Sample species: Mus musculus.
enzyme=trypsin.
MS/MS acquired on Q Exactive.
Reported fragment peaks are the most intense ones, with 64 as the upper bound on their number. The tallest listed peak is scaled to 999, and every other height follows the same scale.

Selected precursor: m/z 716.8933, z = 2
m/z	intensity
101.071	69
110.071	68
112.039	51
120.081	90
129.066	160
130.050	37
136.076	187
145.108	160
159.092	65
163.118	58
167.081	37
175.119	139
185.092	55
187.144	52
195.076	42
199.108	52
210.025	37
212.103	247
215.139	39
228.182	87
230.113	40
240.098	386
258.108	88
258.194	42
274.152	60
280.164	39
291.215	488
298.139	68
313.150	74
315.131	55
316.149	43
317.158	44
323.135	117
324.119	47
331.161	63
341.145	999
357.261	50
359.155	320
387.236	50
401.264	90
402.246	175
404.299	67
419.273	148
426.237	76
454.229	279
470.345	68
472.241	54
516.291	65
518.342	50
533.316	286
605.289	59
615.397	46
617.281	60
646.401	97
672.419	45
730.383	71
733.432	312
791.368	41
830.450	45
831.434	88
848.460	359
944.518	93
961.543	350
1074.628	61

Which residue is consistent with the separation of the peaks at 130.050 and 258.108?
Gap of 128.058 observed, consistent with residue mass 128.059 for glutamine (Q).

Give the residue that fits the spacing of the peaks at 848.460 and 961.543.
They sit 113.083 apart, and that matches leucine or isoleucine (L/I) (residue mass 113.084).

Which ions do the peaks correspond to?
y1 = 291.22, y2 = 419.27, y3 = 533.32, y4 = 646.40, y5 = 733.43, y6 = 848.46, y7 = 961.54, y8 = 1074.63, b1 = 130.05, b2 = 258.11, b3 = 359.16, b4 = 472.24, y2-H2O = 401.26, y2-NH3 = 402.25, y3-NH3 = 516.29, y6-H2O = 830.45, y6-NH3 = 831.43, y7-NH3 = 944.52, b2-H2O = 240.10, b3-H2O = 341.15, b4-H2O = 454.23, a2 = 230.11, a3 = 331.16, int(TL-CO) = 187.14, int(TL) = 215.14, int(LDS-H2O) = 298.14, int(LDS) = 316.15, immonium Q = 101.07, cleaved tag = 145.11

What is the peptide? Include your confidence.
[+42.0106]-SQTLLDSLNQK[+144.1021] - 0.99

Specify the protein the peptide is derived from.
Potassium channel subfamily U member 1 (Kcnu1, O54982), residues 2 to 12.

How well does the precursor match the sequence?
The computed m/z is 716.8918; the error is therefore +2.0 ppm.

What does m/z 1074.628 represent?
The signal at m/z 1074.628 corresponds to y8, namely the last 8 residues (LLDSLNQK), charge 1+.